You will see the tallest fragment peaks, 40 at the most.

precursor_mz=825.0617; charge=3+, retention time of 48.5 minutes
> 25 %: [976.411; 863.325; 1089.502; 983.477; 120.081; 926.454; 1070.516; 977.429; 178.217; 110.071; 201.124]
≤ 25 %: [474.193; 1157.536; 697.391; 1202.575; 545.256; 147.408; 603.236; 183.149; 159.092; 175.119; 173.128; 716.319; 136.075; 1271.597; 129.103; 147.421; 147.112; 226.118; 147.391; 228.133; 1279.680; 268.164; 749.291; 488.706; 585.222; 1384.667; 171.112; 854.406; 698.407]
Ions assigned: Imm-H (110.071), Imm-F (120.081), internal NI (228.133), internal GPL (268.164), y5 (474.193), b8++ (488.706), b9++ (545.256), y6-H2O (585.222), y6 (603.236), y7 (716.319), b6 (749.291), b7 (863.325), y9 (926.454), b8 (976.411), b8 iso1 (977.429), y10 (983.477), y11 (1070.516), b9 (1089.502), y12 (1157.536), b10 (1202.575), y13 (1271.597), y14 (1384.667)
Sequence: HSFFDDNILLNSSGPLIEHSSGS (secure)
Chemical formula: C108H161N29O38
Theoretical neutral mass: 2472.1557 Da
Explained intensity: 68%
Backbone bonds with an ion: 12 of 22
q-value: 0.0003
Measured neutral mass: 2472.163 Da
Peptide ends: one end was not made by the enzyme
Order not fixed by the main ion series: H1-D6, P15-L16, H19-S23

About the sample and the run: Sample conditions: run type: standard; material: synthetic tryptic peptide pool. Which instrument and fragmentation? Orbitrap Fusion ETD and HCD. The peptides are synthetic standards.